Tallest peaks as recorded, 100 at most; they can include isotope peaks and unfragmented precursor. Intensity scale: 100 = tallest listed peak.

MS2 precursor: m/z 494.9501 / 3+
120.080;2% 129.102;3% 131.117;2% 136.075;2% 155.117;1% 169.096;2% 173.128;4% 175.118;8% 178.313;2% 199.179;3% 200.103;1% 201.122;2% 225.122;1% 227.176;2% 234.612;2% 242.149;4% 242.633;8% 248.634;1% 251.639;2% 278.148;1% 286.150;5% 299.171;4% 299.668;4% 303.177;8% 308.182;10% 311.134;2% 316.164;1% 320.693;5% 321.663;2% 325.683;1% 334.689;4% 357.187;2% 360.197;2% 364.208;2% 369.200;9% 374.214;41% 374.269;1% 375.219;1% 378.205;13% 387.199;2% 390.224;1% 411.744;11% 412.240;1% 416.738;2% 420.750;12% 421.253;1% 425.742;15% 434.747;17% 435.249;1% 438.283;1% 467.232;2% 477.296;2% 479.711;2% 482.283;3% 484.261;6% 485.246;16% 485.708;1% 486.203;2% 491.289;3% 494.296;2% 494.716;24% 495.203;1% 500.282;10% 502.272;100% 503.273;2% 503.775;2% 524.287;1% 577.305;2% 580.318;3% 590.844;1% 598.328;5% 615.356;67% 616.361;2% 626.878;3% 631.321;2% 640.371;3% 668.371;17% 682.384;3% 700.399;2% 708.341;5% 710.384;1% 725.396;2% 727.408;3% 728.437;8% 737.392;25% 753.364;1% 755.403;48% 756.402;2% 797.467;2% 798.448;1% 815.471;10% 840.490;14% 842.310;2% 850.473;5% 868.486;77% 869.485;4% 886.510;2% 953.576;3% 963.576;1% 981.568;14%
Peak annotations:
mz,ion
175.118,y1
303.177,y2
374.214,y3
502.272,y4
251.639,y4(2+)
615.356,y5
308.182,y5(2+)
728.437,y6
815.471,y7
886.510,y8
626.878,y11(2+)
387.199,b3
500.282,b4
299.171,b5(2+)
668.371,b6
334.689,b6(2+)
755.403,b7
378.205,b7(2+)
868.486,b8
434.747,b8(2+)
981.568,b9
491.289,b9(2+)
286.150,y2-17
357.187,y3-17
484.261,y4-18
485.246,y4-17
598.328,y5-17
299.668,y5-17(2+)
797.467,y7-18
798.448,y7-17
325.683,b6-18(2+)
737.392,b7-18
369.200,b7-18(2+)
850.473,b8-18
425.742,b8-18(2+)
482.283,b9-18(2+)
640.371,a6
727.408,a7
840.490,a8
953.576,a9
169.096,internal PA
173.128,internal SL-28
199.179,internal LL-28
200.103,internal QA
201.122,internal SL
227.176,internal LL
242.149,internal LQ
438.283,internal RLPA
375.219,y3 isotope
435.249,b8(2+) isotope
503.273,y4 isotope
616.361,y5 isotope
756.402,b7 isotope
869.485,b8 isotope
Candidates, best first: {"TERLPASLLQAQR": 0.99}
Modified residues: none | Calculated monoisotopic mass: 1481.8314 Da | Mass error: -2.0 ppm | Share of listed intensity explained: 82% | Bonds covered: 11 of 12 | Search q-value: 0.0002 | Observed mass: 1481.828 Da | Order not fixed by the main ion series: T1-E2

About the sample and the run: Species listed for the study: Yarrowia lipolytica and Rhodotorula toruloides. Sample conditions: strain: IFO0880; material: cells; method: label-free data-dependent acquisition, Orbitrap Fusion Lumos. The protease used was trypsin. Acquired with HCD fragmentation.